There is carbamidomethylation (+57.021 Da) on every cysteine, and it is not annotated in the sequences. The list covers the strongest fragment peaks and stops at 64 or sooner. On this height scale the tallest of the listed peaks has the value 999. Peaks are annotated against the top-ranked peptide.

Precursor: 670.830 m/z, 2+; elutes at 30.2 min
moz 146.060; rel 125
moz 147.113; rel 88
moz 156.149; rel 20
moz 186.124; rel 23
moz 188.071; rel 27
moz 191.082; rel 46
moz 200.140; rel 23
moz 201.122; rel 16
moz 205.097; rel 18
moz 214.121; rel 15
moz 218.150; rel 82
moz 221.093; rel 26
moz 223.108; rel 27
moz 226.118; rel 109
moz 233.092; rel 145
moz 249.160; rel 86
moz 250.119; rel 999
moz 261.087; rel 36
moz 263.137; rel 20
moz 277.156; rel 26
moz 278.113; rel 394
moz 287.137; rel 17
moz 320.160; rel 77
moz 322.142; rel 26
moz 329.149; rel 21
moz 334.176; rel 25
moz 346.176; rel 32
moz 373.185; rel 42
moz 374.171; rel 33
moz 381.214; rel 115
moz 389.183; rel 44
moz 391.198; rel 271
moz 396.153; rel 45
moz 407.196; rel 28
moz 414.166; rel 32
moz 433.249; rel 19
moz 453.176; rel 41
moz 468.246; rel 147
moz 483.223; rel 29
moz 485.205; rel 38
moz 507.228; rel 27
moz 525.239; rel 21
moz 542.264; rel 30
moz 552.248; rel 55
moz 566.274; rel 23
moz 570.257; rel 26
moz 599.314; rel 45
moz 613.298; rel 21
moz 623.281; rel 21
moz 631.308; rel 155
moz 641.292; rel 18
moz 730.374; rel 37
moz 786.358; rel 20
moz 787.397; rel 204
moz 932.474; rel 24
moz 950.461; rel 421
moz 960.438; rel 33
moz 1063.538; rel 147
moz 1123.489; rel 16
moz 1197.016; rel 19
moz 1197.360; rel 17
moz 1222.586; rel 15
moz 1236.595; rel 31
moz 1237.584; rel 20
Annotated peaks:
y1 +K: 147.113
y2 +A: 218.150
y3 +Y: 381.214
y4 +S: 468.246
y5 +Y: 631.308
y6 +V: 730.374
y7 +G: 787.397
y8 +Y: 950.461
y9 +I: 1063.538
b2 +NY: 278.113
b3 +I: 391.198
b8: 960.438
y2-H2O: 200.140
y2-NH3: 201.122
y5-H2O: 613.298
b2-NH3: 261.087
b3-H2O: 373.185
b3-NH3: 374.171
a2: 250.119
int YG: 221.093
int YI-CO: 249.160
int VY: 263.137
int YI: 277.156
int YGV: 320.160
int SYA: 322.142
int IYG: 334.176
int YSY-H2O: 396.153
int YSY: 414.166
int YGVY: 483.223
int YSYA: 485.205
Ranking:
  NYIYGVYSYAK [99%]
Formula: C65H89N13O18 | Matched intensity: 76% | Backbone bonds with an ion: 9 of 10 | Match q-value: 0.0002 | Precursor neutral mass: 1339.645 Da | Residues whose order the peaks leave open: N1-Y2

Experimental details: Sample conditions: organism: Plasmodium falciparum. enzyme=trypsin. Fragmentation | HCD.